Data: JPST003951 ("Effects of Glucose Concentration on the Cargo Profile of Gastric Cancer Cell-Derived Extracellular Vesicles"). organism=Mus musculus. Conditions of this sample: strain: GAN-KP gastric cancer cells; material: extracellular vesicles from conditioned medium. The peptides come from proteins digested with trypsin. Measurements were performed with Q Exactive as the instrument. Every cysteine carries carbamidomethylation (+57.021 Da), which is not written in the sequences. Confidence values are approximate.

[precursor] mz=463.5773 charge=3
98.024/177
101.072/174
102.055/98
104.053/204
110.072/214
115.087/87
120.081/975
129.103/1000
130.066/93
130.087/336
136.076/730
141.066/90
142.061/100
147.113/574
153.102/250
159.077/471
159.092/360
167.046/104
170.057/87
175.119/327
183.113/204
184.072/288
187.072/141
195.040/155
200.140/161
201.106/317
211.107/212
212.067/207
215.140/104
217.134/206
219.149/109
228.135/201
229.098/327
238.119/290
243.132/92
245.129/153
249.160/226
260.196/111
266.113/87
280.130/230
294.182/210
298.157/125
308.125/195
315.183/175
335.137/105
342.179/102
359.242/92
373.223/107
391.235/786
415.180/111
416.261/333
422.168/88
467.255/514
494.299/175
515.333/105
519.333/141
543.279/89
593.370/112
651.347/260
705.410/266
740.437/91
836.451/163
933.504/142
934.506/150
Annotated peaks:
147.113: y1 +K
294.182: y2 +F
391.235: y3 +P
519.333: y4 +K
705.410: y5 +W
836.451: y6 +M
933.504: y7 +P
467.255: y7++
342.179: b3 +NNL
129.103: y1-H2O
130.087: y1-NH3
373.223: y3-H2O
212.067: b2-NH3
415.180: int PMW
543.279: int PMWK
104.053: imm(M)
120.081: imm(F)
159.092: imm(W)
934.506: y7 isotope
Peptide call: NNLNPMWKPFK
Confidence: 99%
Modifications: none | Calculated monoisotopic mass: 1387.7071 Da | Error: +2.2 ppm | Matched intensity: 43% | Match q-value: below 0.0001 | Protein's organism: Mus musculus | Observed mass: 1387.710 Da | Order not fixed by the main ion series: N1-L3